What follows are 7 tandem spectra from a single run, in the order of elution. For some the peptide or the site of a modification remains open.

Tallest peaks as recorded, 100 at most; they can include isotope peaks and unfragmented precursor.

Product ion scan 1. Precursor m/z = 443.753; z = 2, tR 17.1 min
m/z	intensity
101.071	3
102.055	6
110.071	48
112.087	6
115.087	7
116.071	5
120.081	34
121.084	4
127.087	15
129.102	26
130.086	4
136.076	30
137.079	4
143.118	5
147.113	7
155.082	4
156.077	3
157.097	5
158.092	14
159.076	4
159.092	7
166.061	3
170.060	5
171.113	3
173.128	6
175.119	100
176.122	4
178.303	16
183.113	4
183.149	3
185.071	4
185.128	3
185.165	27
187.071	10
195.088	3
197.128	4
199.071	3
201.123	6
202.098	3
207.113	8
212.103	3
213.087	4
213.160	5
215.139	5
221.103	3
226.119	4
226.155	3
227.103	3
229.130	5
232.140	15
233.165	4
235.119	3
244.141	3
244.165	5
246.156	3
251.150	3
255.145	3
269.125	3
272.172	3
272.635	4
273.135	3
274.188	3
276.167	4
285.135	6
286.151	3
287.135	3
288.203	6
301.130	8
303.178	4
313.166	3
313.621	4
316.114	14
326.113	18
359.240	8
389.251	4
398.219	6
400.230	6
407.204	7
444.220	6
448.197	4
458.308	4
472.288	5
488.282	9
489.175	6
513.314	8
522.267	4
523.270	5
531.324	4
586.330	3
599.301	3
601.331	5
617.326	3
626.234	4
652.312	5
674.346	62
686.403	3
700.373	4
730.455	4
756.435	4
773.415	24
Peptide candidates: {"IVGEEIAR": "98%"}
Bond coverage: 7 of 7; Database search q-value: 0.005; Order taken from the database: none
Peak annotations: 175.119 y1, 674.346 y6, 185.165 a2, 773.415 y7, 158.092 y1-NH3, 316.114 int(GEE), 488.282 y4, 359.240 y3, 112.087 immonium R-NH3, 102.055 immonium E, 213.160 b2, 229.130 y2-NH3, 176.122 y1 13C, 617.326 y5, 246.156 y2

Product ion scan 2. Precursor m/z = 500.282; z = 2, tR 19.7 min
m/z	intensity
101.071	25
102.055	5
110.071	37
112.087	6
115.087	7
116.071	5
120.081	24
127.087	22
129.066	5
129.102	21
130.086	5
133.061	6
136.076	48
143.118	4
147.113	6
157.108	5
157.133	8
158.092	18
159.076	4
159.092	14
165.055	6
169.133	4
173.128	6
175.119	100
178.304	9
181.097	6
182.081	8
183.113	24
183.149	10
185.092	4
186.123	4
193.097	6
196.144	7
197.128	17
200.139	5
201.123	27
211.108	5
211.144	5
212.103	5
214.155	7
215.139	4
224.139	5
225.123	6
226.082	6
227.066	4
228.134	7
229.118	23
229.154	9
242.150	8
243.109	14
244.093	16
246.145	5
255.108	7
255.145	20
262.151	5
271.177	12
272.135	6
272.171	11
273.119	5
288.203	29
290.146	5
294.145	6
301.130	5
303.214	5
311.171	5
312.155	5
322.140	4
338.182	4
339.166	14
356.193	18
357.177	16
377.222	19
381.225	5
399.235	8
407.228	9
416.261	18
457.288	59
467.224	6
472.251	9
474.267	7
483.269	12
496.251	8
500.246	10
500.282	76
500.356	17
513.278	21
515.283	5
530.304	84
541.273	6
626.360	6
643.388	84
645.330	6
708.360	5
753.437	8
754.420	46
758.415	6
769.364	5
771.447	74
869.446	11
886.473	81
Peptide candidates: {"VEQLNQLR": "95%"}
Bond coverage: 6 of 7; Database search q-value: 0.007; Order taken from the database: V1-E2
Peak annotations: 175.119 y1, 643.388 y5, 530.304 y4, 500.282 prec++, 771.447 y6, 754.420 y6-NH3, 288.203 y2, 201.123 a2, 101.071 immonium Q, 229.118 b2, 513.278 y4-NH3, 356.193 int(QLN), 158.092 y1-NH3, 416.261 y3, 357.177 b3, 243.109 int(NQ), 339.166 b3-H2O, 271.177 y2-NH3, 399.235 y3-NH3, 242.150 int(QL), 214.155 int(QL-CO), 228.134 int(LN), 112.087 immonium R-NH3, 626.360 y5-NH3, 102.055 immonium E, 200.139 int(LN-CO), 157.108 y1-H2O, 211.108 b2-H2O

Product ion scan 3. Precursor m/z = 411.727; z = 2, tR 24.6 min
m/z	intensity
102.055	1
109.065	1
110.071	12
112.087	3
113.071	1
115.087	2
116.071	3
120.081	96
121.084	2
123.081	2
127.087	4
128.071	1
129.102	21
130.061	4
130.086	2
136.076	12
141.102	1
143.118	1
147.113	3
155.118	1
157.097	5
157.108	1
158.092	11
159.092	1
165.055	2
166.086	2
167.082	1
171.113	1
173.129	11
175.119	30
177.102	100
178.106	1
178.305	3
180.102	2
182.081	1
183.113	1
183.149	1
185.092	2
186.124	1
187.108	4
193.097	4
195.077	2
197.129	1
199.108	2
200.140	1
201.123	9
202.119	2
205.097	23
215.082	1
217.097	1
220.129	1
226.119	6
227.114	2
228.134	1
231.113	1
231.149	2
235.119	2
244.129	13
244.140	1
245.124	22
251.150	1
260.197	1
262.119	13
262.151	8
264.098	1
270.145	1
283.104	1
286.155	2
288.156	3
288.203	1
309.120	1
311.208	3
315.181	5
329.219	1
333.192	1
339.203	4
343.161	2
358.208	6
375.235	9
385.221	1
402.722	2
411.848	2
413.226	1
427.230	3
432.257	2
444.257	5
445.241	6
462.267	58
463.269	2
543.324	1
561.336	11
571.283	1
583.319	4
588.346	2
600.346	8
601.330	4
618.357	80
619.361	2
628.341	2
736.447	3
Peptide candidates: {"GFGVSLSR": "95%"}
Bond coverage: 6 of 7; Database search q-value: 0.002; Order taken from the database: G1-F2
Peak annotations: 177.102 a2, 120.081 immonium F, 618.357 y6, 462.267 y4, 175.119 y1, 205.097 b2, 245.124 y2-NH3, 129.102 int(GV-CO), 262.119 b3, 244.129 int(GVS), 561.336 y5, 173.129 int(SL-CO), 158.092 y1-NH3, 201.123 int(SL), 375.235 y3, 600.346 y6-H2O, 262.151 y2, 226.119 int(GVS-H2O), 358.208 y3-NH3, 445.241 y4-NH3, 444.257 y4-H2O, 157.097 int(GV), 601.330 y6-NH3, 187.108 int(VS), 288.156 int(SLS), 112.087 immonium R-NH3, 619.361 y6 13C, 402.722 prec-H2O++, 121.084 immonium F 13C, 463.269 y4 13C, 183.113 int(SL-H2O), 244.140 y2-H2O, 543.324 y5-H2O, 270.145 int(SLS-H2O), 157.108 y1-H2O, 178.106 a2 13C

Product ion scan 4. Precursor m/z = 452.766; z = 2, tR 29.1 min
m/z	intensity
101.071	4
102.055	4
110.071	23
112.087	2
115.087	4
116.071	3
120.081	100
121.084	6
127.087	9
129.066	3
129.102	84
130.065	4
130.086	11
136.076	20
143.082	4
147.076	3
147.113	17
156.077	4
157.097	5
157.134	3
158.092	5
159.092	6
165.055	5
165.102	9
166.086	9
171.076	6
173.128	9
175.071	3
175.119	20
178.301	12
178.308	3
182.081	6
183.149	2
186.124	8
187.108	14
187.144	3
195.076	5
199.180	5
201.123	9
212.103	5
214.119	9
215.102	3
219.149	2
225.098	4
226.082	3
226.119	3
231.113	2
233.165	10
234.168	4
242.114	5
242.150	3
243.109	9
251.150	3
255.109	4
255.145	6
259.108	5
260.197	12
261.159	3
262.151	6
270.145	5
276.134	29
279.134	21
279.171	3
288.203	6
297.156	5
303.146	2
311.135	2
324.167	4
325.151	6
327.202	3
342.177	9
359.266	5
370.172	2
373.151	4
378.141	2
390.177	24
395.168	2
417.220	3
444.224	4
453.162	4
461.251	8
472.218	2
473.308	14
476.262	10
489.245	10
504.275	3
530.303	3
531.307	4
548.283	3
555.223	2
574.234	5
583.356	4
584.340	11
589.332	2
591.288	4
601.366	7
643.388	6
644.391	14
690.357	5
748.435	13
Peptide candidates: {"GVFQNVLK": "95%"}
Bond coverage: 6 of 7; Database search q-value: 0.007; Order taken from the database: G1-V2
Peak annotations: 120.081 immonium F, 129.102 a2, 390.177 int(FQN), 147.113 y1, 473.308 y4, 748.435 y6, 260.197 y2, 584.340 y5-NH3, 130.086 y1-NH3, 489.245 int(VFQN), 342.177 int(QNV), 601.366 y5, 121.084 immonium F 13C, 157.097 b2, 359.266 y3, 101.071 immonium Q, 327.202 int(NVL)

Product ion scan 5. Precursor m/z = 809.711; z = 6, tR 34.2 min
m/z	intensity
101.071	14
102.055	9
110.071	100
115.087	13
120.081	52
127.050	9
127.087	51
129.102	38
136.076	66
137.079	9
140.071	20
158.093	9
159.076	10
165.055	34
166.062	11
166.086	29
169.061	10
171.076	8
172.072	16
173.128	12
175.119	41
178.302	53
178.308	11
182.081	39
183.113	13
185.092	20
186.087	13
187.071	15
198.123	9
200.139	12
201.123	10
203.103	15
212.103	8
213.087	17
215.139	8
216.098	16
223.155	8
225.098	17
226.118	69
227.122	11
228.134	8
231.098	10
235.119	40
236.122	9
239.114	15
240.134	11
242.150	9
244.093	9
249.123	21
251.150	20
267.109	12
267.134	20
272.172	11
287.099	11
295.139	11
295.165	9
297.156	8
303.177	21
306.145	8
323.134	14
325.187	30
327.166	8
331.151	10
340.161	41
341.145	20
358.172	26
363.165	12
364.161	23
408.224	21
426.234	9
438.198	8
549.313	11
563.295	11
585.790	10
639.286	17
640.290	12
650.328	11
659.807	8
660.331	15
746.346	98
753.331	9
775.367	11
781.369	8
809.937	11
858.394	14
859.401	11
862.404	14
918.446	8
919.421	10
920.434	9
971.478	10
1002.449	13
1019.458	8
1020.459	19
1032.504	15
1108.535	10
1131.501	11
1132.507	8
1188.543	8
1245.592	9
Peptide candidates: no reliable match

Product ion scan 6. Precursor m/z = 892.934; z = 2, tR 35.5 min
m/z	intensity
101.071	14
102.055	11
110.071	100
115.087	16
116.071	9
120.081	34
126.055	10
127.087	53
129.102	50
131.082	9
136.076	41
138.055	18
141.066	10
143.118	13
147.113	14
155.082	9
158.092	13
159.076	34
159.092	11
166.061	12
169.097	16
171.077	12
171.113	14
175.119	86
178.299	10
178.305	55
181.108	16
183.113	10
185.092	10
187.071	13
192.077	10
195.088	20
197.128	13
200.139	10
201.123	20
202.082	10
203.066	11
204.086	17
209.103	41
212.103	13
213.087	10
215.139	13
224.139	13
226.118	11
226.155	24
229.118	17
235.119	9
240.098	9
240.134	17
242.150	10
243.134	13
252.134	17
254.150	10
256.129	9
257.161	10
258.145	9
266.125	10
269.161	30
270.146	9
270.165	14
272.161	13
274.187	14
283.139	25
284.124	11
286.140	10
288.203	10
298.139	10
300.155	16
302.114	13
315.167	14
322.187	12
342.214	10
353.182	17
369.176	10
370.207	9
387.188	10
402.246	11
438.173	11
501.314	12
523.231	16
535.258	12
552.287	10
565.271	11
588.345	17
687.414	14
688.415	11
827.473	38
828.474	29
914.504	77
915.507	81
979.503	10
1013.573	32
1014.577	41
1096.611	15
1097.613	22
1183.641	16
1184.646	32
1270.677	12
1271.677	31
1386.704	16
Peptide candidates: {"TGLDSSM[Oxidation]VSGM[Oxidation]VSNIVR": "85%"}
Bond coverage: 8 of 16; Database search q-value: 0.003; Order taken from the database: T1-G2, S5-M11, N14-I15
Peak annotations: 175.119 y1, 915.507 y9-CH4SO 13C, 914.504 y9-CH4SO, 827.473 y8-CH4SO, 159.076 b2, 1013.573 y10-CH4SO, 828.474 y8-CH4SO 13C, 588.345 y5, 274.187 y2, 687.414 y6, 158.092 y1-NH3, 272.161 b3, 501.314 y4, 688.415 y6 13C, 387.188 b4, 257.161 y2-NH3, 254.150 b3-H2O, 369.176 b4-H2O, 141.066 b2-H2O, 131.082 a2

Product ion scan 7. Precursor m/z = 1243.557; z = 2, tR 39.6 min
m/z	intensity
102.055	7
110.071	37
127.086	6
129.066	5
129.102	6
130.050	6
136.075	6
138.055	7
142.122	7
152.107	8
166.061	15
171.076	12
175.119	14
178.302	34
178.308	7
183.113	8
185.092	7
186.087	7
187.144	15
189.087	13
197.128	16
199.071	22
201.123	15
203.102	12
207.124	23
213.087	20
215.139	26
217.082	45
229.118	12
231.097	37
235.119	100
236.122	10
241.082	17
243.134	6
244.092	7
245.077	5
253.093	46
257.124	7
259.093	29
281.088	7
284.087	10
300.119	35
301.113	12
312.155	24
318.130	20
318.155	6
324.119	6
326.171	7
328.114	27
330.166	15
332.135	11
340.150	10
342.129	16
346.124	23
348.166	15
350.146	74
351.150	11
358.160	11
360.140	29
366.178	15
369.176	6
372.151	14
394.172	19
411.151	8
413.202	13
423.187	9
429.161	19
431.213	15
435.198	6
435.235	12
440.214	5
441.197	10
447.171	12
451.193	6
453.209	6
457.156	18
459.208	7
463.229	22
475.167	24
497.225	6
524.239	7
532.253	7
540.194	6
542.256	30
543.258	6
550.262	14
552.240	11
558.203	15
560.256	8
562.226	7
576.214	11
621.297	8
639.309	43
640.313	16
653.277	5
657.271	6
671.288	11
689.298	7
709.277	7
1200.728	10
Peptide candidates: {"LTDTEEVAGQDITDEETPHDLSA": "90%"}
Bond coverage: 7 of 22; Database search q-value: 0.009; Order taken from the database: L1-T2, V7-T17, H19-A23
Peak annotations: 639.309 y6, 110.071 immonium H, 542.256 y5, 215.139 b2, 312.155 b3-H2O, 640.313 y6 13C, 197.128 b2-H2O, 187.144 a2, 431.213 b4, 330.166 b3, 413.202 b4-H2O, 671.288 b6-H2O, 621.297 y6-H2O, 560.256 b5, 102.055 immonium E, 689.298 b6, 543.258 y5 13C

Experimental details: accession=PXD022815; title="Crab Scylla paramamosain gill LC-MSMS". The sample originates from Scylla paramamosain. The peptides result from digestion with trypsin. Acquisition: HCD on Orbitrap Fusion Lumos.